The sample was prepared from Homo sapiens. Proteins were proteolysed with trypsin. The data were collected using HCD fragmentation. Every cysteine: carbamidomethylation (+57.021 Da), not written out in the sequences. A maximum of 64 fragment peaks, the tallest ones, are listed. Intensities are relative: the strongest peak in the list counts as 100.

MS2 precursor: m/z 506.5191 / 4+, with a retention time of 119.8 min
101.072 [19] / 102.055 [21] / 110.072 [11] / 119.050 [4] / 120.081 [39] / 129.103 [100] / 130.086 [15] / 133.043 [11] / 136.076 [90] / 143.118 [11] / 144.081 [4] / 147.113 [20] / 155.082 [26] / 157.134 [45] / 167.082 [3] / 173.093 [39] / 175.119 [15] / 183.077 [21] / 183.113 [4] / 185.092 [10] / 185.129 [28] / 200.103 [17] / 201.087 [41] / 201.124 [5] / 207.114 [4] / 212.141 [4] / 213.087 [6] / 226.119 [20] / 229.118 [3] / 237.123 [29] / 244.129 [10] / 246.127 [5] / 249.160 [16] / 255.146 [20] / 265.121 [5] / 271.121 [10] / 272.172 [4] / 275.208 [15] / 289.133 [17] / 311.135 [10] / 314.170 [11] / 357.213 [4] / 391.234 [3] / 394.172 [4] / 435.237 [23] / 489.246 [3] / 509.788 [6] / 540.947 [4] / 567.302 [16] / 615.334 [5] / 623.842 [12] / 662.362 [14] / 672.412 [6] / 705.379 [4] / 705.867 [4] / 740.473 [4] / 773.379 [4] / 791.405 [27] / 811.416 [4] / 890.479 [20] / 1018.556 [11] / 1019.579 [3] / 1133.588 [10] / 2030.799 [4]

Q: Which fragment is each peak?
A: 147.113 y1, 275.208 y2, 435.237 y3, 662.362 y5, 791.405 y6, 1018.556 y8, 509.788 y8++, 623.842 y10++, 705.379 y11++, 185.129 b2, 314.170 b3, 890.479 b8, 1133.588 b10, 567.302 b10++, 129.103 y1-H2O, 130.086 y1-NH3, 615.334 y10-NH3++, 811.416 y13-NH3++, 157.134 a2, 357.213 internal LDK, 101.072 imm. Q, 102.055 imm. E, 133.043 imm. C(cam), 136.076 imm. Y

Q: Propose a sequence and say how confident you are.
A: LAEAQTYLDKVENICKK - confident

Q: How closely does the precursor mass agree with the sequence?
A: Theory gives m/z 506.5187; the error is then +0.8 ppm.

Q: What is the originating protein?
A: Antiviral innate immune response effector IFIT1 (IFIT1, P09914), residues 111 to 127.